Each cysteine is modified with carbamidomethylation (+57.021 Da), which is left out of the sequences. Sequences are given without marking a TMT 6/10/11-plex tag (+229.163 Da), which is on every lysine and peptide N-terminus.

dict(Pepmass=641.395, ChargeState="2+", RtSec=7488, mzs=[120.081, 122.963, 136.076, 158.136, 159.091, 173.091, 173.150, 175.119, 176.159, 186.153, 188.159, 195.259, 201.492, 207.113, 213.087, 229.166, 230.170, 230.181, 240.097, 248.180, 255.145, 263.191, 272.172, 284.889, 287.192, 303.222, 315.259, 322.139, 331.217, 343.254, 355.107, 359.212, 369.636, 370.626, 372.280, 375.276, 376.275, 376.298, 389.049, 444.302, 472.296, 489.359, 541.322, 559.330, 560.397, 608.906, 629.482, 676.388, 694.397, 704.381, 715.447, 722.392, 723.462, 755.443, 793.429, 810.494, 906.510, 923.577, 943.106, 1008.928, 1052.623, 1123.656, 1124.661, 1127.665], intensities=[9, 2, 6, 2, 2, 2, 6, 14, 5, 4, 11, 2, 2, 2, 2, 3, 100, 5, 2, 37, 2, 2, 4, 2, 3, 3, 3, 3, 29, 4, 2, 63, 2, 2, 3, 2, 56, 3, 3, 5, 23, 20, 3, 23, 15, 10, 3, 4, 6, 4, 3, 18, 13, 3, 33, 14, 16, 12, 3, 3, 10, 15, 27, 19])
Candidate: EISYAIK
Probability: 0.99
Could also be: n/a
Calculated mass: 1280.7746 Da; Precursor neutral mass: 1280.775 Da
Labelled peaks: 136.076 [imm Y]; 230.170 [cleaved tag]; 322.139 [SYA internal]; 331.217 [a_1]; 359.212 [b_1]; 376.275 [y_1]; 444.302 [a_2]; 472.296 [b_2]; 489.359 [y_2]; 541.322 [b_3-H2O]; 559.330 [b_3]; 560.397 [y_3]; 694.397 [a_4]; 704.381 [b_4-H2O]; 722.392 [b_4]; 723.462 [y_4]; 793.429 [b_5]; 810.494 [y_5]; 906.510 [b_6]; 923.577 [y_6]

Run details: The sample analysed here came from Homo sapiens. The sample: material: lung tissue; clinical group: never-smoker lung adenocarcinoma without EGFR or ALK alteration; extract: tryptic peptides, high-pH reversed-phase fraction, global proteome; fraction: 5. enzyme=trypsin. Recorded with HCD fragmentation (instrument: Q Exactive).